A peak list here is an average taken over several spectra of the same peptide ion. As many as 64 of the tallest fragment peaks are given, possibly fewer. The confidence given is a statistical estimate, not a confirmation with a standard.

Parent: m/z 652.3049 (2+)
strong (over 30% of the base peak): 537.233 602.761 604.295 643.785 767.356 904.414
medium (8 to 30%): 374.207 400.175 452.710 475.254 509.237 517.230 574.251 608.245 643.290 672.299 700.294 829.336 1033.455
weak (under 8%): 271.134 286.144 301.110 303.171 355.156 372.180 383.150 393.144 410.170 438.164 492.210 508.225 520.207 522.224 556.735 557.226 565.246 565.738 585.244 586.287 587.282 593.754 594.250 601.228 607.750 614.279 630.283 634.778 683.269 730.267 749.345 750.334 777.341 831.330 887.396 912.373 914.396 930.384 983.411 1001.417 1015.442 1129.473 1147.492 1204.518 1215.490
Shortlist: {"VGNEHYETAQR": 0.99}
PTMs: none
Theoretical neutral mass: 1302.5953 Da
Bonds covered: 10 of 10
Protein match: ATP synthase subunit beta, chloroplastic (atpB, P00827)
Position in protein: 380-390
Species: Zea mays
Order not shown by the fragments: none
Peak assignments: 271.134: b3 | 286.144: y2-NH3 | 301.110: GNE internal | 303.171: y2 | 372.180: a4 | 374.207: y3 | 383.150: b4-NH3 | 400.175: b4 | 438.164: GNEH internal | 452.710: y7 2+ | 475.254: y4 | 492.210: b9-H2O 2+ | 508.225: y8-H2O 2+ | 509.237: a5 | 517.230: y8 2+ | 520.207: b5-NH3 | 537.233: b5 | 565.246: b10 2+ | 565.738: y9-NH3 2+ | 574.251: y9 2+ | 586.287: y5-H2O | 587.282: y5-H2O isotope | 593.754: y10-H2O 2+ | 594.250: y10-NH3 2+ | 602.761: y10 2+ | 604.295: y5 | 643.290: prec-H2O 2+ | 643.785: prec-NH3 2+ | 672.299: a6 | 683.269: b6-NH3 | 700.294: b6 | 749.345: y6-H2O | 750.334: y6-NH3 | 767.356: y6 | 829.336: b7 | 904.414: y7 | 912.373: b8-H2O | 930.384: b8 | 983.411: b9-H2O | 1001.417: b9 | 1015.442: y8-H2O | 1033.455: y8 | 1129.473: b10 | 1147.492: y9 | 1204.518: y10

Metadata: The specimen is from Zea mays. Note that fragmentation was by CID.